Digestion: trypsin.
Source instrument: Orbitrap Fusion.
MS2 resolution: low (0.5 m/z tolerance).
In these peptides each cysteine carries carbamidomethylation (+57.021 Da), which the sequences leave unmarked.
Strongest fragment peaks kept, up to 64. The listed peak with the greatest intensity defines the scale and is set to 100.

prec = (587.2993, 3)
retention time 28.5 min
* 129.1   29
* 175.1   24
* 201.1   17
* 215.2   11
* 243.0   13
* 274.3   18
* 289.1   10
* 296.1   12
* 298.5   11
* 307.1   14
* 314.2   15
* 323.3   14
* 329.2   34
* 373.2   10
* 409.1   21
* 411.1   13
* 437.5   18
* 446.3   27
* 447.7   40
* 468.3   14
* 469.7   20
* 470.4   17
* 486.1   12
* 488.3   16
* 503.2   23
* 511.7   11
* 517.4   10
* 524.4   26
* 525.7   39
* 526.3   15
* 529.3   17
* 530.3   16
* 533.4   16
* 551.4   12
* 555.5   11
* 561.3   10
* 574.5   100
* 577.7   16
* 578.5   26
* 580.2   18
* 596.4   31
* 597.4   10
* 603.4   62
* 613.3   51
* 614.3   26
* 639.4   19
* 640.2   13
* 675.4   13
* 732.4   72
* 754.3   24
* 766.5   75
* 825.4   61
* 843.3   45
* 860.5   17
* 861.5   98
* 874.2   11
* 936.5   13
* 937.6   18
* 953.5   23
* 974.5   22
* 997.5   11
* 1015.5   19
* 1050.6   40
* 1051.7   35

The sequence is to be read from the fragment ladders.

With m/z 587.2993 and charge 3+, the precursor has a neutral mass of 1758.876 Da.

y ladder, starting at 19.018 for water plus a proton, read from the C-terminus:
y1 175.1: +156.1 = R
y2 274.3: +99.2 = V
y3 411.1: +136.8 = H
y4 524.4: +113.3 = L/I
y5 639.4: +115.0 = D
y6 754.3: +114.9 = D
y7 825.4: +71.1 = A
y8 953.5: +128.1 = K/Q
y9 1050.6: +97.1 = P
Mass difference, last y ion to MH+: 709.3 = residues not identified by this step

So far the sequence reads [709.3]P(K/Q)ADDLHVR, with masses in place of the unread parts. Mass does not tell L from I, so L stands for either.

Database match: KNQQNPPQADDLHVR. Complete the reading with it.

709.3 Da is KNQQNP, whose residues add up to 709.351.
Whole peptide: calculated 1758.876 Da, measured 1758.876.

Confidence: 99%
Explained peaks: y1 175.1 | a2 215.2 | y2 274.3 | y3 411.1 | b8^2+ or y8-H2O^2+ 468.3 | y4 524.4 | y9^2+ 525.7 | b10^2+ 561.3 | y10^2+ 574.5 | b5 613.3 | b5 M+1 614.3 | y5 639.4 | b12^2+ 675.4 | y6 754.3 | y7 825.4 | y8-NH3 936.5 | y8 953.5 | y9 1050.6